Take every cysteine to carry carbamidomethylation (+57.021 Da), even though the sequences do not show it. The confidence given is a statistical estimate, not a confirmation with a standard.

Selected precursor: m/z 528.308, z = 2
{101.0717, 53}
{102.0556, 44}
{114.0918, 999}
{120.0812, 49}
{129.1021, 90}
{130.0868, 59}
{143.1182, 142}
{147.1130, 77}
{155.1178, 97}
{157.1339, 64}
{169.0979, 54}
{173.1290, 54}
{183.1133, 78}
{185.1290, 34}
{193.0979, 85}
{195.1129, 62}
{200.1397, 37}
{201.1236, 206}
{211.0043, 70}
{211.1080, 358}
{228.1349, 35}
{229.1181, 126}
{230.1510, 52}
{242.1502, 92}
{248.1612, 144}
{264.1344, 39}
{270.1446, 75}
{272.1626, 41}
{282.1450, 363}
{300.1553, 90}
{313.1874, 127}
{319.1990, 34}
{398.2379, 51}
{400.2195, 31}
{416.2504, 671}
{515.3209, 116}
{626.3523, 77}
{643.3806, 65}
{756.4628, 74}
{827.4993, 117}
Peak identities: 101.0717 imm(Q); 114.0918 a1; 129.1021 y1-H2O; 130.0868 y1-NH3; 147.1130 y1; 157.1339 AI-CO internal; 169.0979 PA internal; 185.1290 AI internal; 200.1397 QV-CO internal; 201.1236 a2; 211.1080 b2-H2O; 228.1349 QV internal; 229.1181 b2; 230.1510 y2-H2O; 242.1502 IQ internal; 248.1612 y2; 270.1446 PAT internal; 272.1626 a3; 282.1450 b3-H2O; 300.1553 b3; 313.1874 y6-H2O++; 319.1990 y3; 398.2379 y4-H2O; 400.2195 SAIQ internal; 416.2504 y4; 515.3209 y5; 626.3523 y6-NH3; 643.3806 y6; 756.4628 y7; 827.4993 y8
Shortlist:
* (ac)-VSAIQVPATK (0.90)
Modifications: acetylation on the N-terminus; Elemental formula: C47H82N12O15; Theoretical neutral mass: 1054.6023 Da; Matched intensity: 86%; Bonds covered: 8 of 9; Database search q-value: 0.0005; Stretches of unproven order: V1-S2

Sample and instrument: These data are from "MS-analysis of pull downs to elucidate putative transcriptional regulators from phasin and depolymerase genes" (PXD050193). The sample material stems from Cupriavidus necator H16. Biotinylated promoter DNA on streptavidin magnetic beads pulled down proteins from French-press lysates. Eluates were separated by SDS-PAGE, then in-gel reduced, alkylated and trypsin-digested, and desalted on C18 StageTips. Analysis used a 50 cm C18 nanoLC column on a Q Exactive HF, DDA top10 HCD. Experimental condition: strain: Re2058/pCB113 (derived from H16); material: promoter pull-down eluate from crude protein extract; medium: mineral salts medium with canola oil and urea; treatment: promoter DNA pull-down. The peptides come from proteins digested with trypsin. Measurements were performed with Q Exactive HF as the instrument. These are deconvoluted peaks, so an ion of higher charge, the precursor included, can appear at its 1+ m/z.